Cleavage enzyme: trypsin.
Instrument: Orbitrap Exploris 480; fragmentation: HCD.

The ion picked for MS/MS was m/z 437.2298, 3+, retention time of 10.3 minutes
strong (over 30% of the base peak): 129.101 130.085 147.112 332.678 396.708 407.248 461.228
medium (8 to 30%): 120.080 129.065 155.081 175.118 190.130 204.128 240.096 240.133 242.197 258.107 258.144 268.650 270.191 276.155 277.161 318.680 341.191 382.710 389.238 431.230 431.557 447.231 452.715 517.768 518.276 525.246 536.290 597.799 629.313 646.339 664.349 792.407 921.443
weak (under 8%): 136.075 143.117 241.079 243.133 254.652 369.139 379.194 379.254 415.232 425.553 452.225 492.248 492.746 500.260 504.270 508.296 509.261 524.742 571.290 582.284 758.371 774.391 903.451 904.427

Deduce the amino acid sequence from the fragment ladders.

The precursor is at m/z 437.2298, its charge is 3+, and its neutral mass is 1308.668 Da.

The y series goes from the C-terminus, and its starting value is water plus a proton (19.018):
y1 147.112: +128.094 = K
y2 276.155: +129.043 = E
y3 389.238: +113.083 = L/I
y4 518.276: +129.038 = E
y5 646.339: +128.063 = Q
y6 774.391: +128.052 = Q
Subtract the last y ion from the whole peptide (MH+): 535.28 = an open gap

b series read N-terminus first; origin at a proton (1.007):
b2 270.191: +269.184 = a gap (could be L/I + R, in either order)
b3 407.248: +137.057 = H
b4 536.290: +129.042 = E
b5 664.349: +128.059 = Q
b6 792.407: +128.058 = Q
b7 921.443: +129.036 = E
Remaining mass between the last b ion and MH+ - H2O: 370.22 = an open gap

From these steps alone: <gap 269.184>HEQQELEK. L stands for leucine or isoleucine, which have the same mass.

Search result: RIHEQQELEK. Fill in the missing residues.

- RI: calculated 269.185, observed 269.184
The whole peptide comes to 1308.679 Da, against 1308.668 measured.

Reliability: 90%
Marked peaks:
129.101	y1-H2O
130.085	y1-NH3
147.112	y1
204.128	b3 2+
240.096	internal-EQ-H2O
242.197	a2
243.133	internal-EL
258.107	internal-EQ
258.144	y2-H2O
268.650	b4 2+
270.191	b2
276.155	y2
332.678	b5 2+
379.194	y6-NH3 2+
379.254	a3
389.238	y3
396.708	b6 2+
407.248	b3
431.230	parent-H2O 3+
431.557	parent-NH3 3+
452.225	y7 2+
452.715	b7-NH3 2+
461.228	b7 2+
508.296	a4
509.261	b8-NH3 2+
517.768	b8 2+
518.276	y4
536.290	b4
582.284	b9 2+
629.313	y5-NH3
646.339	y5
664.349	b5
774.391	y6
792.407	b6
904.427	b7-NH3
921.443	b7